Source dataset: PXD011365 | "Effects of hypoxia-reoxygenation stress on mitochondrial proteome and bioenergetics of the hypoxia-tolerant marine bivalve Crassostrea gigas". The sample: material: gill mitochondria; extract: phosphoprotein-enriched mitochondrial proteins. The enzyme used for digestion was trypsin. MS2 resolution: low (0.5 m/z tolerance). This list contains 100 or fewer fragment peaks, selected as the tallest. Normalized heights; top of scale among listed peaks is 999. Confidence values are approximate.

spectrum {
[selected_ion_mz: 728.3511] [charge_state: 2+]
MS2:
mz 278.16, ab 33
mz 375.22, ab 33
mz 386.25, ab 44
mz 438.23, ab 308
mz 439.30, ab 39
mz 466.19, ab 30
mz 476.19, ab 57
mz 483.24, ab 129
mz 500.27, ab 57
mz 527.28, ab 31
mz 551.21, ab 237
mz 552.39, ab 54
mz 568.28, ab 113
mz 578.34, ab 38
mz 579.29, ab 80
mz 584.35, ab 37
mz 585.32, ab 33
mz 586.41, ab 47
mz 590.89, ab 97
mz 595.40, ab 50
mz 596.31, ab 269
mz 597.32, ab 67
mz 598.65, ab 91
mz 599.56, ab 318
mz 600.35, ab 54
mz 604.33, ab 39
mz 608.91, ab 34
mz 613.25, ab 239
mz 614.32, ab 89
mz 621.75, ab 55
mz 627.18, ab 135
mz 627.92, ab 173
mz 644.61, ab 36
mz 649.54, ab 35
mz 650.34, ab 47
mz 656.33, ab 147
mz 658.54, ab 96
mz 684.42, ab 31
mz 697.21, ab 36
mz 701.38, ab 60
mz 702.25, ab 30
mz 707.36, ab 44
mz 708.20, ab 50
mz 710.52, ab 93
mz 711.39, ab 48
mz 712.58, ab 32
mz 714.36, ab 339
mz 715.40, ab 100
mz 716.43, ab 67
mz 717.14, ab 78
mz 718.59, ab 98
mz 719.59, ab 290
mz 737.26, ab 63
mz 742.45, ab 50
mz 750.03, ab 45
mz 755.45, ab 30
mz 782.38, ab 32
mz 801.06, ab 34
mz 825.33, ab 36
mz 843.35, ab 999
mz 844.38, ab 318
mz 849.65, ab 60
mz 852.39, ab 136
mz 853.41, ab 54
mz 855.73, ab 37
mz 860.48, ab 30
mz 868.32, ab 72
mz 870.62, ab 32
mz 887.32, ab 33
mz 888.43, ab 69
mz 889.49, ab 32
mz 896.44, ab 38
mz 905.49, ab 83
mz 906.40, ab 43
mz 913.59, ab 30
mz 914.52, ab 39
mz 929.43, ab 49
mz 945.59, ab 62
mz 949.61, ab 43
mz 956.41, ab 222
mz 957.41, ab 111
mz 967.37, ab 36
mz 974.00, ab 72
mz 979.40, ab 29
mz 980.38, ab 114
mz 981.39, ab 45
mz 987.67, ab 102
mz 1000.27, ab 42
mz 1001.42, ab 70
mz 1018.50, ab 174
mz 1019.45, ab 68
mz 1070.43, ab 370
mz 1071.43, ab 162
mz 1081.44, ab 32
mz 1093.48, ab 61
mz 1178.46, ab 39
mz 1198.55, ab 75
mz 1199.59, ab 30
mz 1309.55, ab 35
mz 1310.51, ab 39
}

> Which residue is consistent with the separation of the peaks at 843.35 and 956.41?
Between the peaks lies a gap of 113.06, matching leucine or isoleucine (L/I), for which the residue mass is 113.08.

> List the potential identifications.
SGLQNIEYLC[Carbamidomethyl]MK, 0.95 or SGIQNIEYLC[Carbamidomethyl]MK, 0.05

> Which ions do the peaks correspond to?
y2 278.16, b4 386.25, y3 438.23, y3 M+1 439.30, b5-17 483.24, b5 500.27, y4 551.21, y4 M+1 552.39, y9-18(2+) 590.89, b6-17 596.31, b6-17 M+1 597.32, y9(2+) 599.56, b6 613.25, b6 M+1 614.32, y10(2+) 656.33, y5 714.36, y5 M+1 715.40, precursor-18(2+) 719.59, b7 742.45, y6-18 825.33, y6 843.35, y6 M+1 844.38, b8-18 887.32, b8-17 888.43, b8-17 M+1 889.49, b8 905.49, b8 M+1 906.40, y7 956.41, y7 M+1 957.41, b9-17 1001.42, b9 1018.50, b9 M+1 1019.45, y8 1070.43, y8 M+1 1071.43, b10 1178.46, y9 1198.55, y9 M+1 1199.59, b11 1309.55

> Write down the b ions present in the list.
b4, b5, b6, b7, b8, b9, b10 and b11.

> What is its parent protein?
Methyltransferase domain-containing protein (CGI_10024094, K1QUU0), residues 140 to 151; number of other genes with the same peptide: 4.

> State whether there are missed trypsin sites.
No.

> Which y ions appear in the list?
y2, y3, y4, y5, y6, y7, y8, y9 and y10.